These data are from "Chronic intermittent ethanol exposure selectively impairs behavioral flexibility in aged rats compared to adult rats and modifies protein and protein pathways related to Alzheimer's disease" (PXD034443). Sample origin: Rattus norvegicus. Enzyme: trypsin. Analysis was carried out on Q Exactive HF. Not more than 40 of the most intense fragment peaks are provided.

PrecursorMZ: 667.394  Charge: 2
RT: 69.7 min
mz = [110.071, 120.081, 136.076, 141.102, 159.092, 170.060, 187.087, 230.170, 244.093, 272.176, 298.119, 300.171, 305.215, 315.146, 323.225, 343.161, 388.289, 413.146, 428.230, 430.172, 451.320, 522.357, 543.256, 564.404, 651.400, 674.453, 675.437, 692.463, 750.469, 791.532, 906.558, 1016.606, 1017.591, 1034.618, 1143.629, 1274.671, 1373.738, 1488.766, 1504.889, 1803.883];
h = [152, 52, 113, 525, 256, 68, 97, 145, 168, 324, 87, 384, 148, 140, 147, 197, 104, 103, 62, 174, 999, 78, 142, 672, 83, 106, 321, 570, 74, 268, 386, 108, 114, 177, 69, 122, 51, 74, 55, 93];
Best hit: IWQDVQLK(tmtpro) (near certain)
Elemental formula: C56[13C]7H101N13[15N]2O16
Theoretical neutral mass: 1332.7726 Da
Bond coverage: 6 of 7
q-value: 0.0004
Protein: Syndetin (Vps50, F1LSG8)
Taxon: Rattus norvegicus
Stretches of unproven order: I1-W2
Explained peaks: 159.092 (Imm-W), 244.093 (QD internal), 272.176 (a(2)), 300.171 (b(2)), 305.215 (cleaved tag), 315.146 (WQ internal), 343.161 (QDV internal), 428.230 (b(3)), 430.172 (WQD internal), 451.320 (y(1)), 543.256 (b(4)), 564.404 (y(2)), 674.453 (y(3)-H2O), 675.437 (y(3)-NH3), 692.463 (y(3)), 791.532 (y(4)), 906.558 (y(5)), 1016.606 (y(6)-H2O), 1017.591 (y(6)-NH3), 1034.618 (y(6))